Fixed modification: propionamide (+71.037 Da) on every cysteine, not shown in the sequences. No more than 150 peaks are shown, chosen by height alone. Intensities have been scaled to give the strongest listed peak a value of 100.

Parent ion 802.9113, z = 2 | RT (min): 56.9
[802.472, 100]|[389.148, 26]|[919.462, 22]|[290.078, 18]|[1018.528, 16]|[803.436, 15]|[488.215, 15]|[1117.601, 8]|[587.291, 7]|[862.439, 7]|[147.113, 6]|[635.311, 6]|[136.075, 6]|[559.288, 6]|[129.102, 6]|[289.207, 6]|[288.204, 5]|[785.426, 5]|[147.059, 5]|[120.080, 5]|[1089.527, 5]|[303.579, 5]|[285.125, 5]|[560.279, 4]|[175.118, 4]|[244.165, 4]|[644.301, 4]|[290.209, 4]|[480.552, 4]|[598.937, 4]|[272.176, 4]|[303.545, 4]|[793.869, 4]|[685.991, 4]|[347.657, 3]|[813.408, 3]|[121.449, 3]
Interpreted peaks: 389.15 = b3, 919.46 = y11, 290.08 = b2, 1018.53 = y12, 488.22 = b4, 1117.60 = y13, 587.29 = b5, 862.44 = y10, 147.11 = y1, 635.31 = y7, 559.29 = a5, 129.10 = y1-H2O, 147.06 = a1
Best match: CDVVVVGGGISGMAAAK (99%)
Modified residues: only the fixed ones; Elemental formula: C67H117N19O22S2; Calculated mass: 1603.8062 Da; Bond coverage: 8 of 16; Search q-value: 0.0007

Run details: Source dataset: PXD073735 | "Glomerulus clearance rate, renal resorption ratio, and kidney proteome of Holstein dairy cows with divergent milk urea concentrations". Organism of origin: Bos taurus. Sample details: strain: German Holstein; material: kidney cortex and medulla; medium: total mixed ration, 15% crude protein. enzyme=trypsin. Spectra were acquired on Q Exactive HF.